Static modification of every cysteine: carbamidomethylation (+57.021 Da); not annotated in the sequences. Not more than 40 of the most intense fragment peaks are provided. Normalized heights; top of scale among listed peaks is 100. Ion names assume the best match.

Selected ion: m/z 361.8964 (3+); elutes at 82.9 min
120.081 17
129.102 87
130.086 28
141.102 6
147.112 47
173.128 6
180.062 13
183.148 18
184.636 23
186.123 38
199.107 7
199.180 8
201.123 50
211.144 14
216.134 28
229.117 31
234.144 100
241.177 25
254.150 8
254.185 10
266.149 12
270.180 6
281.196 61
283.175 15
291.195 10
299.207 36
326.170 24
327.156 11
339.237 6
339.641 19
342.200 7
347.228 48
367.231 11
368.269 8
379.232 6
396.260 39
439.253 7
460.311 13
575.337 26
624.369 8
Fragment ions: 147.112 [y1 +K], 234.144 [y2 +S], 347.228 [y3 +I], 460.311 [y4 +I], 186.123 [b2 +GK], 299.207 [b3 +L], 396.260 [b4 +P], 624.369 [b6 +VE], 129.102 [y1-H2O], 130.086 [y1-NH3], 216.134 [y2-H2O], 281.196 [b3-H2O], 141.102 [b3-H2O^2], 379.232 [b4-NH3], 173.128 [IS-CO internal], 183.148 [LP-CO internal], 201.123 [IS internal], 211.144 [LP internal], 229.117 [VE internal], 326.170 [PVE internal], 339.237 [KLP internal], 342.200 [VEI internal], 439.253 [LPVE internal]
Leading candidate: GKLPVEIISK (very high, 99%)
Modifications: none | Monoisotopic mass: 1082.6699 Da | Explained intensity: 75% | Measured neutral mass: 1082.667 Da | Order taken from the database: G1-K2, V5-E6

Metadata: Sample species: Saccharomycopsis capsularis. Sample details: strain: CBS7262; material: cells; time: vegetative growth, 3 days; medium: YPD agar. The protease used was trypsin. MS instrument: Q Exactive | fragmentation: HCD.